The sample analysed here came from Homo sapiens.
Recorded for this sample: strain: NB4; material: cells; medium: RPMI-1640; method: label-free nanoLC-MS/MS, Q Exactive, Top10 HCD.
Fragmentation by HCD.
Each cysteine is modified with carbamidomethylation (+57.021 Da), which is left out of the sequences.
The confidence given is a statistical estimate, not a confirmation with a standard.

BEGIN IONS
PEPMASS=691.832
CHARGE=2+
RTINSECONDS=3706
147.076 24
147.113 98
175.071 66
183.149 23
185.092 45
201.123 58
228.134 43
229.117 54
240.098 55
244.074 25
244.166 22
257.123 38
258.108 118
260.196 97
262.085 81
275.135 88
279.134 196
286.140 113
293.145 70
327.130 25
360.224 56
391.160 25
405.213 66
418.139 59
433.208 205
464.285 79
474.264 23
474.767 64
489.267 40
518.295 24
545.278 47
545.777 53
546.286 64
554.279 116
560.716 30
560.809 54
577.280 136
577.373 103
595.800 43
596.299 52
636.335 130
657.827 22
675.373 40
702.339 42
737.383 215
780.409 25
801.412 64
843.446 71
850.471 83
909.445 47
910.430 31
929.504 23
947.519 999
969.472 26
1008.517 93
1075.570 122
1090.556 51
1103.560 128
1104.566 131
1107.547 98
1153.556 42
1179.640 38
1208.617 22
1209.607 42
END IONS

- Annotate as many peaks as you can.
  147.11 [y1] | 360.22 [y3] | 489.27 [y4] | 636.34 [y5] | 737.38 [y6] | 850.47 [y7] | 947.52 [y8] | 474.26 [y8++] | 1107.55 [y9] | 554.28 [y9++] | 175.07 [b2] | 929.50 [y8-H2O] | 545.28 [y9-H2O++] | 595.80 [y10-H2O++] | 258.11 [b3-H2O] | 418.14 [b4-H2O] | 147.08 [a2] | 244.07 [int TC-H2O] | 262.09 [int TC] | 391.16 [int FEN] | 545.78 [y9-H2O++ iso1] | 596.30 [y10-H2O++ iso1]

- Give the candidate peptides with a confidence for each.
  SSTCPLTFENVK
Reliability: near certain